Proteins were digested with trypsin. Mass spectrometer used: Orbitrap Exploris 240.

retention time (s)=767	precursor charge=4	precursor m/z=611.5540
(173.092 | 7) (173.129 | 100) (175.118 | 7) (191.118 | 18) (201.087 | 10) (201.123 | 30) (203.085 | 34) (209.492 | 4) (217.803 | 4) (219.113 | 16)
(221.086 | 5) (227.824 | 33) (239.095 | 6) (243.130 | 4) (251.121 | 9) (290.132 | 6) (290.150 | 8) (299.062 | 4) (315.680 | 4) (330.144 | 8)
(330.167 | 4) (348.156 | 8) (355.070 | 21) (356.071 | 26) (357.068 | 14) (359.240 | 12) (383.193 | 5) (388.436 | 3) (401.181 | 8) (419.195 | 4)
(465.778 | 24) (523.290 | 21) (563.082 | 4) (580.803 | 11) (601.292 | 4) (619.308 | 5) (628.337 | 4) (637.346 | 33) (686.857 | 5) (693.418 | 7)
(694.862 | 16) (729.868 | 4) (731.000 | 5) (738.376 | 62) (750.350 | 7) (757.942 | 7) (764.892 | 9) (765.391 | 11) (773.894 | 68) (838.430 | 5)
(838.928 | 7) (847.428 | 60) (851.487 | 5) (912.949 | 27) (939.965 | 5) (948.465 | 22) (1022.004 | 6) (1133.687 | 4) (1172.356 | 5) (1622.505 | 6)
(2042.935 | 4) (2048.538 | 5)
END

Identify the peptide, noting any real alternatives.
SLEAFAMFASDLDDATKRDLAR
Estimated probability: 99%

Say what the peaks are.
y1 175.118, y3 359.240, y8²⁺ 465.778, y9²⁺ 523.290, y10²⁺ 580.803, y11²⁺ 637.346, y12²⁺ 694.862, y13²⁺ 738.376, y14²⁺ 773.894, y15²⁺ 847.428, y16²⁺ 912.949, y17²⁺ 948.465, y18²⁺ 1022.004, b2 201.123, b3 330.167, b6 619.308, b7 750.350, y11-H2O²⁺ 628.337, y13-NH3²⁺ 729.868, y14-H2O²⁺ 764.892, y15-H2O²⁺ 838.430, b4-H2O 383.193, b6-H2O 601.292, a2 173.129, AT internal 173.092, AF-CO internal 191.118, EA internal 201.087, AM internal 203.085, AF internal 219.113, AFA internal 290.150, EAF-H2O internal 330.144, EAF internal 348.156, EAFA internal 419.195, y14-H2O²⁺ iso1 765.391, y15-H2O²⁺ iso1 838.928

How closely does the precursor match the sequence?
The m/z calculates to 611.5535, so the error is +0.8 ppm.

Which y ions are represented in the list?
y1, y3, y8, y9, y10, y11, y12, y13, y14, y15, y16, y17 and y18.

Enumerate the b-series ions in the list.
b2, b3, b6 and b7.